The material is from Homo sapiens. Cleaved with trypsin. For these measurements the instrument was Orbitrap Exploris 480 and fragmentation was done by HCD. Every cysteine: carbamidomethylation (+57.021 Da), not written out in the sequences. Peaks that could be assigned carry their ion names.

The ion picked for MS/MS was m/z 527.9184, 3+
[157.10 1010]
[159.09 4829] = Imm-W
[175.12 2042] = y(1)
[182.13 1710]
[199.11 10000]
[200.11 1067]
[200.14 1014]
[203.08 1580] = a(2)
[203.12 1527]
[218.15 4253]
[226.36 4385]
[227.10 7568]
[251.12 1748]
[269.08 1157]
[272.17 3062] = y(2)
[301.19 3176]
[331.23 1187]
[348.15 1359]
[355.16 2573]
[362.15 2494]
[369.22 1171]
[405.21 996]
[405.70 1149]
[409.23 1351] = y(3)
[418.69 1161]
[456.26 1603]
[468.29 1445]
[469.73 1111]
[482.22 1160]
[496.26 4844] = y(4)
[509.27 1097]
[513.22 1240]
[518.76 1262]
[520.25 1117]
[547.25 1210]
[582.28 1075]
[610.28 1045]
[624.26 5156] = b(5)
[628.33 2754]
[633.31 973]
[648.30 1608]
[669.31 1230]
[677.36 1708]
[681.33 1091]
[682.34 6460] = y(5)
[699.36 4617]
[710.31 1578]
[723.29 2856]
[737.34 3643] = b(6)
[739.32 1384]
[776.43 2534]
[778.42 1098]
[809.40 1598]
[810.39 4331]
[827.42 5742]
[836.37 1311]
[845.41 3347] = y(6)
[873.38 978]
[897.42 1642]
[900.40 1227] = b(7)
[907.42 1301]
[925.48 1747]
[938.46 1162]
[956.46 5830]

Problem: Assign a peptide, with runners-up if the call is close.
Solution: [+42.0106]-MGHQQLYWSHPR
Confidence: 99%
Close rivals: none

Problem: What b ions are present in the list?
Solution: b5, b6 and b7.

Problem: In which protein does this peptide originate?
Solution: Small ribosomal subunit protein uS14 (RPS29, P62273), residues 1 to 12.